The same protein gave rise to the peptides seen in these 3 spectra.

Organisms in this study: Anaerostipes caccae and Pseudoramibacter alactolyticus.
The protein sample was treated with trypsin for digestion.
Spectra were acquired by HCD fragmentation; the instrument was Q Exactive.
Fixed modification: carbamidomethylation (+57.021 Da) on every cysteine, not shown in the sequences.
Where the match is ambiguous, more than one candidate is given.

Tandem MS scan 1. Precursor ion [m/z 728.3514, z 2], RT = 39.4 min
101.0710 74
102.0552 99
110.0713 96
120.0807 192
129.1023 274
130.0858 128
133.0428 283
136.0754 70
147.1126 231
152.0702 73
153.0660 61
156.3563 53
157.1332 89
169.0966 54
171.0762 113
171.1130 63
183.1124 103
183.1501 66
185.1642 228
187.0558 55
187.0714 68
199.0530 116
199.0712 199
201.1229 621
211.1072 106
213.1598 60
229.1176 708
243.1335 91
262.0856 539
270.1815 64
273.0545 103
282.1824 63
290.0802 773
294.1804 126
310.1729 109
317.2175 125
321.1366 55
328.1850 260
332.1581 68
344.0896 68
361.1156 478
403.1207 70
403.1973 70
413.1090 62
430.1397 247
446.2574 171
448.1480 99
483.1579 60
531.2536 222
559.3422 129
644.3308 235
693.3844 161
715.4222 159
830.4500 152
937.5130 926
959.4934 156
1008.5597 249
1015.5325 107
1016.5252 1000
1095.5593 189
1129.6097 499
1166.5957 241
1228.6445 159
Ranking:
* CEASAPFSAQIFK (99%)
Explained peaks:
101.0710 74 "Imm-Q"
102.0552 99 "Imm-E"
110.0713 96 "?"
120.0807 192 "Imm-F"
129.1023 274 "y1-H2O+"
130.0858 128 "y1-NH3+"
133.0428 283 "a1+"
136.0754 70 "?"
147.1126 231 "y1+"
152.0702 73 "?"
153.0660 61 "?"
156.3563 53 "?"
157.1332 89 "?"
169.0966 54 "?"
171.0762 113 "?"
171.1130 63 "?"
183.1124 103 "?"
183.1501 66 "?"
185.1642 228 "?"
187.0558 55 "?"
187.0714 68 "?"
199.0530 116 "?"
199.0712 199 "?"
201.1229 621 "?"
211.1072 106 "?"
213.1598 60 "?"
229.1176 708 "?"
243.1335 91 "?"
262.0856 539 "a2+"
270.1815 64 "?"
273.0545 103 "?"
282.1824 63 "?"
290.0802 773 "b2+"
294.1804 126 "y2+"
310.1729 109 "?"
317.2175 125 "?"
321.1366 55 "?"
328.1850 260 "?"
332.1581 68 "PFS internal"
344.0896 68 "?"
361.1156 478 "b3+"
403.1207 70 "?"
403.1973 70 "SAPF internal"
413.1090 62 "?"
430.1397 247 "b4-H2O+"
446.2574 171 "?"
448.1480 99 "b4+"
483.1579 60 "?"
531.2536 222 "PFSAQ internal"
559.3422 129 "?"
644.3308 235 "?"
693.3844 161 "?"
715.4222 159 "?"
830.4500 152 "?"
937.5130 926 "y8+"
959.4934 156 "?"
1008.5597 249 "?"
1015.5325 107 "?"
1016.5252 1000 "?"
1095.5593 189 "?"
1129.6097 499 "?"
1166.5957 241 "?"
1228.6445 159 "?"

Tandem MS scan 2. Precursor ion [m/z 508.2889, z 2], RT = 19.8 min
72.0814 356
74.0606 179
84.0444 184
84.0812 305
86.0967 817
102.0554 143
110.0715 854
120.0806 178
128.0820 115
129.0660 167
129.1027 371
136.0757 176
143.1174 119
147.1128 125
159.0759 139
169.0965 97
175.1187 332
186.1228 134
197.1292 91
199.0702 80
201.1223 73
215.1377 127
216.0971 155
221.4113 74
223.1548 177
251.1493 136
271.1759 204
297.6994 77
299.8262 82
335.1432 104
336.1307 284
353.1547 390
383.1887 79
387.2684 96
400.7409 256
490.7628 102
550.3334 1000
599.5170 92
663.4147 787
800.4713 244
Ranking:
* TNHIYVLR (99%)
Explained peaks:
72.0814 356 "Imm-V"
74.0606 179 "a1+"
84.0444 184 "?"
84.0812 305 "?"
86.0967 817 "Imm-L/I"
102.0554 143 "?"
110.0715 854 "Imm-H"
120.0806 178 "?"
128.0820 115 "?"
129.0660 167 "?"
129.1027 371 "?"
136.0757 176 "Imm-Y"
143.1174 119 "?"
147.1128 125 "?"
159.0759 139 "?"
169.0965 97 "?"
175.1187 332 "y1+"
186.1228 134 "?"
197.1292 91 "?"
199.0702 80 "b2-NH3+"
201.1223 73 "?"
215.1377 127 "?"
216.0971 155 "b2+"
221.4113 74 "?"
223.1548 177 "HI-CO internal"
251.1493 136 "HI internal"
271.1759 204 "y2-NH3+"
297.6994 77 "?"
299.8262 82 "?"
335.1432 104 "b3-H2O+"
336.1307 284 "b3-NH3+"
353.1547 390 "b3+"
383.1887 79 "?"
387.2684 96 "y3+"
400.7409 256 "y6++"
490.7628 102 "?"
550.3334 1000 "y4+"
599.5170 92 "?"
663.4147 787 "y5+"
800.4713 244 "y6+"

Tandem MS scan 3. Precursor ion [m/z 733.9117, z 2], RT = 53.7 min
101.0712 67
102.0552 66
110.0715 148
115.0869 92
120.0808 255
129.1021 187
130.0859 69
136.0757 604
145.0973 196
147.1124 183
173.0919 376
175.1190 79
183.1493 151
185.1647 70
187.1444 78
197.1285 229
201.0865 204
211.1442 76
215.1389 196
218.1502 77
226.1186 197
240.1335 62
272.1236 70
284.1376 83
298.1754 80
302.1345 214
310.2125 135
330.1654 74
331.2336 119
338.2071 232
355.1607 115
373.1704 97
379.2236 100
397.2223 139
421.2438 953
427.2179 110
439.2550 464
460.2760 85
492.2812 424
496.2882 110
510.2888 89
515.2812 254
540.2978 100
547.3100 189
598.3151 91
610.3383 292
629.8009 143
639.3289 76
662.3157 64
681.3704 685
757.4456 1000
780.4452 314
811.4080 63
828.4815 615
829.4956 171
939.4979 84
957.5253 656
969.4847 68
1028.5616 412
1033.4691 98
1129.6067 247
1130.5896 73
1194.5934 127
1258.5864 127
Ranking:
* (-17.03)-QIITAEAPLSELAK (99%)
Explained peaks:
101.0712 67 "Imm-Q"
102.0552 66 "Imm-E"
110.0715 148 "?"
115.0869 92 "?"
120.0808 255 "?"
129.1021 187 "y1-H2O+"
130.0859 69 "y1-NH3+"
136.0757 604 "?"
145.0973 196 "TA-CO internal"
147.1124 183 "y1+"
173.0919 376 "TA internal"
175.1190 79 "?"
183.1493 151 "PL-CO internal"
185.1647 70 "?"
187.1444 78 "IT-CO internal"
197.1285 229 "a2+"
201.0865 204 "AE internal"
211.1442 76 "PL internal"
215.1389 196 "IT internal"
218.1502 77 "y2+"
226.1186 197 "?"
240.1335 62 "?"
272.1236 70 "AEA internal"
284.1376 83 "?"
298.1754 80 "PLS internal"
302.1345 214 "TAE internal"
310.2125 135 "a3+"
330.1654 74 "LSE internal"
331.2336 119 "y3+"
338.2071 232 "b3+"
355.1607 115 "?"
373.1704 97 "TAEA internal"
379.2236 100 "y7++"
397.2223 139 "?"
421.2438 953 "b4-H2O+"
427.2179 110 "PLSE internal"
439.2550 464 "b4+"
460.2760 85 "y4+"
492.2812 424 "b5-H2O+"
496.2882 110 "?"
510.2888 89 "b5+"
515.2812 254 "?"
540.2978 100 "?"
547.3100 189 "y5+"
598.3151 91 "?"
610.3383 292 "?"
629.8009 143 "?"
639.3289 76 "b6+"
662.3157 64 "?"
681.3704 685 "?"
757.4456 1000 "y7+"
780.4452 314 "?"
811.4080 63 "?"
828.4815 615 "y8+"
829.4956 171 "?"
939.4979 84 "?"
957.5253 656 "y9+"
969.4847 68 "?"
1028.5616 412 "y10+"
1033.4691 98 "?"
1129.6067 247 "y11+"
1130.5896 73 "?"
1194.5934 127 "?"
1258.5864 127 "?"

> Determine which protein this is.
Elongation factor G (fusA, E6MJ20, Pseudoramibacter alactolyticus).

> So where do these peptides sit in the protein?
CEASAPFSAQIFK (298-310), TNHIYVLR (347-354), QIITAEAPLSELAK (637-650).

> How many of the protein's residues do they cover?
Covered residues: 35/704 (5%).